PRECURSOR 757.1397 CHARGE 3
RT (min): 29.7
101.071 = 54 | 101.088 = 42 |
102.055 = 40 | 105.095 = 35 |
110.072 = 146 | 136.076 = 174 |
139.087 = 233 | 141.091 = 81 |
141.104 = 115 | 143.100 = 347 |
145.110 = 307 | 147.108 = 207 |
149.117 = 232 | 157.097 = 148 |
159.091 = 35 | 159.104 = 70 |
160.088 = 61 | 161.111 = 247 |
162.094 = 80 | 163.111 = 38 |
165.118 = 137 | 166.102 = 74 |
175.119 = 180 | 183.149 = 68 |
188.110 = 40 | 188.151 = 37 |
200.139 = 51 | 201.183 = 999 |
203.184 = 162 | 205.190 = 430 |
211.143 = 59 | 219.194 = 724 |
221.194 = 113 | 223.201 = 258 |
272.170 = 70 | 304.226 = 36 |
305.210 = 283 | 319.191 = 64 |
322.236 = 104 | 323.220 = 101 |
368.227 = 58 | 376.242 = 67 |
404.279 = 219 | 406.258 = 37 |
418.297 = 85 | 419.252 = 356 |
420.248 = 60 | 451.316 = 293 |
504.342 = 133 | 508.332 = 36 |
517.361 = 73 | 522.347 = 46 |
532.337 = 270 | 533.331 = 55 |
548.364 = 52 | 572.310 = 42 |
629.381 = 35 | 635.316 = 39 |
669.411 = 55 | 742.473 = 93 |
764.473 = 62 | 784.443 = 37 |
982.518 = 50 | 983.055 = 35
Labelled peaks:
intact tag 305.210
b1 419.252
y1 451.316
a2 504.342
y2 522.347
b2 532.337
b3 629.381
y3 669.411
b4 742.473
y8^2+ 764.473
y4 784.443
Suggested sequence: [iTRAQ8plex]-NIPIPTLK[iTRAQ8plex]DFAK[iTRAQ8plex] 99%
Chemical formula: C85[13C]21H177N24[15N]3O26
Cleavages seen: 8 of 11
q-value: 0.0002
Observed mass: 2268.397 Da
Residues the ladder does not order: P5-K8

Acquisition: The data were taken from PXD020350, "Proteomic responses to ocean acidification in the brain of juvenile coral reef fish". Derived from Acanthochromis polyacanthus. Whole brain proteins from AllPrep flow-through, acetone precipitated, urea lysis, trypsin digestion, Sep-Pak desalting, iTRAQ 8-plex labelling of pooled samples, SCX fractionation into 15 fractions, nanoLC-MS/MS on Q Exactive HF, positive mode, top-10 HCD, three technical replicates. enzyme=trypsin. The mass spectrometer used for acquisition was Q Exactive HF.